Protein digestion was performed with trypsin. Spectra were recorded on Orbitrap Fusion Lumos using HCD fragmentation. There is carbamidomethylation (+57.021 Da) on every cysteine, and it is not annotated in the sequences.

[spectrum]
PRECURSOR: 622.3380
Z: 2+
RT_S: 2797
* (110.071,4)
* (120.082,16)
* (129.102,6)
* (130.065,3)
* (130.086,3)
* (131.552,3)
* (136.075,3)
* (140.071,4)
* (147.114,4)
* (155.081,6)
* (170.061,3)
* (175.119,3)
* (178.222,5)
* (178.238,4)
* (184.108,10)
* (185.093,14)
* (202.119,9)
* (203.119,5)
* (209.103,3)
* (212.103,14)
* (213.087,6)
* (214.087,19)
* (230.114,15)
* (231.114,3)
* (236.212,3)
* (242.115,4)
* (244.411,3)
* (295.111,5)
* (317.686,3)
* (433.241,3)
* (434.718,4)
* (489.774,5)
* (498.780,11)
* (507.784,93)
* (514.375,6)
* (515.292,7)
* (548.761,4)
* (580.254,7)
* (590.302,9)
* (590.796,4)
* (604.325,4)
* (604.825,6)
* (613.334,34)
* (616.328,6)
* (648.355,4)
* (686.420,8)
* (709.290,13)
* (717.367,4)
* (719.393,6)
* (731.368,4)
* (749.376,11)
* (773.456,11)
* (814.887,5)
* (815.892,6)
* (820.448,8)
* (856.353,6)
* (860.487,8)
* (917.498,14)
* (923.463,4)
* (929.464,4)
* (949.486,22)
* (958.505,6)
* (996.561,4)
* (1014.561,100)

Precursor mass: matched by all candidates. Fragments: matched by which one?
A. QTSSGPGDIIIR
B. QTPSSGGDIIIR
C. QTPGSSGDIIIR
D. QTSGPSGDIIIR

Option C. Counting the matched b and y ions gives 6 for A, 7 for B, 9 for C and 7 for D.

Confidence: 0.99
Assigned peaks: PG internal (155.081), y1 (175.119), a2 (202.119), b2-H2O (212.103), b2-NH3 (213.087), b2 (230.114), PGS internal (242.115), y10-H2O²⁺ (498.780), y10²⁺ (507.784), y4 (514.375), prec-H2O²⁺ (613.334), y6 (686.420), y7 (773.456), y8 (860.487), y9 (917.498), y10-H2O (996.561), y10 (1014.561)